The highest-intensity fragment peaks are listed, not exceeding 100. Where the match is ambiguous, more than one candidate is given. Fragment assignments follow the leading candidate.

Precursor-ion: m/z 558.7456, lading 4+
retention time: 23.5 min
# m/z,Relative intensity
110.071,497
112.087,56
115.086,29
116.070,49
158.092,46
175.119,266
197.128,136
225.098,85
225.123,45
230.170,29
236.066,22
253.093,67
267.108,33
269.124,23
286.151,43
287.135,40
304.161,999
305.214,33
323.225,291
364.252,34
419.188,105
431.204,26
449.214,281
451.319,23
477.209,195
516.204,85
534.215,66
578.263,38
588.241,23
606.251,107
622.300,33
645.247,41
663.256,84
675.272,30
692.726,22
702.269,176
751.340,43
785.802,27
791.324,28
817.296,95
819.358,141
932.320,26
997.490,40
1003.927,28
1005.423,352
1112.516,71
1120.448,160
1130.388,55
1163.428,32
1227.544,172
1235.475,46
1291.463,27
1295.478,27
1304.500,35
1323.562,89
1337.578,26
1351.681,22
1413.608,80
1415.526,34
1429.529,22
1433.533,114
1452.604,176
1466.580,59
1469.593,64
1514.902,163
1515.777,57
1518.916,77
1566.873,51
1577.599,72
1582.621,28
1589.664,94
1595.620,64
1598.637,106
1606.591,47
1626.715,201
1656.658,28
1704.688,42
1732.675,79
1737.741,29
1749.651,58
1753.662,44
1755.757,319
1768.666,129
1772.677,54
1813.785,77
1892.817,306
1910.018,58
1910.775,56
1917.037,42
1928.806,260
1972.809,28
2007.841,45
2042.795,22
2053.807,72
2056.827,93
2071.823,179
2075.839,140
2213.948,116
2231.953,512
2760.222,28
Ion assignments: y1 at 175.119, y2 at 304.161, y3 at 419.188, y4 at 534.215, y5 at 663.256, y6 at 819.358, y8 at 1005.423, y9 at 1120.448, y10 at 1235.475, b6 at 997.490, b7 at 1112.516, b8 at 1227.544, b10 at 1413.608, b13 at 1813.785, b14 at 1928.806, y1-17 at 158.092, y2-18 at 286.151, y2-17 at 287.135, y4-18 at 516.204, y5-18 at 645.247, y11-18 at 1304.500, y12-18 at 1433.533, y13-18^2 at 785.802, precursor at 2231.953, imm(H) at 110.071, imm(R-17) at 112.087, tag ion at 305.214
Likeliest peptide: [+304.2071]-Q[-17.0265]LDHESDDADREDDER (0.70); alternatively anything else (0.30)
Precursor neutral mass: 2230.953 Da

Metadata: The sample derives from Rattus norvegicus. Conditions of this sample: material: hippocampus; time: aged (70 weeks old at start); tmt mix: ethanol gavage and water gavage rats; fraction: 19. The digestion used trypsin. The experiment used Q Exactive HF as its mass spectrometer.